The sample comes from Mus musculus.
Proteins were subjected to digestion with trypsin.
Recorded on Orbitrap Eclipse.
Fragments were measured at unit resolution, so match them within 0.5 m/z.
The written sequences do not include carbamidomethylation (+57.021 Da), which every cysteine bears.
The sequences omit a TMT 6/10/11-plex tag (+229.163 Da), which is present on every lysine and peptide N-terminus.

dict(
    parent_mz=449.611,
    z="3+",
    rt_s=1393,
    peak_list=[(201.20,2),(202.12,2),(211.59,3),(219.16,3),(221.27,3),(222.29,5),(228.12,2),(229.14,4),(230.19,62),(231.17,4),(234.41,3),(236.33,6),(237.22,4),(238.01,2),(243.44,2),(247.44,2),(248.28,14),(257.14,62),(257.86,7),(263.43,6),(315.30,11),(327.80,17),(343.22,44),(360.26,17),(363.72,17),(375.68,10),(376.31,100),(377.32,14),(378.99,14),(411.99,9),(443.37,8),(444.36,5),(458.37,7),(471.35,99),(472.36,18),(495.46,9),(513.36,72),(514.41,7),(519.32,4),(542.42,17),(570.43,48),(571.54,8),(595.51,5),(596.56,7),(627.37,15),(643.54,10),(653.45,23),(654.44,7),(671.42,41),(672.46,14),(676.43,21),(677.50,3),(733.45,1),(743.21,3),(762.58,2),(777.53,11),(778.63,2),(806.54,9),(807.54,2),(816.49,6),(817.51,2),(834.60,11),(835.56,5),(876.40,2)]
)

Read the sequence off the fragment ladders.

Precursor m/z 449.611 at 3+ works out to 1345.811 Da neutral mass.

Reading from the C-terminal end, the y series starts at water plus a proton (19.018):
y1 376.31: +357.29 = K(+229.16)
y2 513.36: +137.05 = H
y3 676.43: +163.07 = Y
y4 777.53: +101.10 = T
Beyond the last y ion, up to the whole peptide (MH+): 569.29 = an open gap

b ladder as read from the N-terminus, with a proton (1.007) as the base:
b1 343.22: +342.21 = L/I with the terminal +229.16
b2 471.35: +128.13 = Q
b3 570.43: +99.08 = V
b4 671.42: +100.99 = T
b5 834.60: +163.18 = Y
From the last b ion to the whole peptide (MH+ - H2O): 494.21 = a gap consistent with H + K(+229.16)

We match the spectrum to LQVTYHK, calculated mass 1345.812 Da. Telling L from I takes more than these masses.

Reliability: near certain
Fragment ions: 257.14 [y2++], 315.30 [a1+], 343.22 [b1+], 376.31 [y1+], 377.32 [y1+ iso1], 443.37 [a2+], 471.35 [b2+], 472.36 [b2+ iso1], 495.46 [y2-H2O+], 513.36 [y2+], 514.41 [y2+ iso1], 542.42 [a3+], 570.43 [b3+], 571.54 [b3+ iso1], 653.45 [b4-H2O+], 671.42 [b4+], 672.46 [b4+ iso1], 676.43 [y3+], 677.50 [y3+ iso1], 777.53 [y4+], 778.63 [y4+ iso1], 816.49 [b5-H2O+], 834.60 [b5+], 835.56 [b5+ iso1]